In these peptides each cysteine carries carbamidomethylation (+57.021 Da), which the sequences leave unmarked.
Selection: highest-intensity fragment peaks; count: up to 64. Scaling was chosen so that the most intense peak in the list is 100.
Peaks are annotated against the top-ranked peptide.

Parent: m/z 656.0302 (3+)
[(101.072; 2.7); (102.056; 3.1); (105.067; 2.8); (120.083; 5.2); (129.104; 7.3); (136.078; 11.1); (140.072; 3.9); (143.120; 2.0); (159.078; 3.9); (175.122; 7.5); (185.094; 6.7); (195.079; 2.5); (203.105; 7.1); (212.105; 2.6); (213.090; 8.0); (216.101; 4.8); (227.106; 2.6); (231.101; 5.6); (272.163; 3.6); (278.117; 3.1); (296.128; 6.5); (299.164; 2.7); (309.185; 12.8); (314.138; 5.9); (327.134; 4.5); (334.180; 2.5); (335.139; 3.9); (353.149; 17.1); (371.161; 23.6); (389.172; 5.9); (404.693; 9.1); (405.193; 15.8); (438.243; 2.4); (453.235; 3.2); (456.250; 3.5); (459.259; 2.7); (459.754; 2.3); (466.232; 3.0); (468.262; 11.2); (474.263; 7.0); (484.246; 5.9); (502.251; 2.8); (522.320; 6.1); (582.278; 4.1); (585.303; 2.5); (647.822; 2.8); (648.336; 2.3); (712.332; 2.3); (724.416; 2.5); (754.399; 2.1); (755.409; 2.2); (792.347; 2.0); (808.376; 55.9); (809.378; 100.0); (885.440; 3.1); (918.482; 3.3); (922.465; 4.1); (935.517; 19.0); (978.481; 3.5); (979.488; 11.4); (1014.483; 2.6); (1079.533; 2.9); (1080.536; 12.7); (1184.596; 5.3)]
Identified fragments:
  101.072 immonium Q
  136.078 immonium Y
  175.122 y1
  216.101 b2
  327.134 b3-NH3
  459.259 y8-H2O^2
  459.754 y8-NH3^2
  468.262 y8^2
  522.320 y4
  585.303 b5
  724.416 y6
  755.409 b7
  918.482 b8
  935.517 y8
Best hit: SQQQLLGYIPNTTPIHR (confidence 99%)
Mods: none
Chemical formula: C87H140N26O26
Calculated monoisotopic mass: 1965.0432 Da
Measured neutral mass: 1965.069 Da
Apparently also in the isolation window: ETTGLPEEFMR, 2+, precursor 655.32. Ions: b2 231.101, b4 389.172, y3 453.235, y4 582.278, y6 808.376, y8 978.481, y9 1079.533

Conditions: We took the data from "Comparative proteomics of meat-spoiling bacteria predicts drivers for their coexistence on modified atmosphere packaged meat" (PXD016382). Sample conditions: material: bacterial cells; medium: meat simulation medium; time: exponential growth phase. Proteins were subjected to digestion with trypsin. The measurements used Q Exactive HF-X as the mass spectrometer and HCD for fragmentation.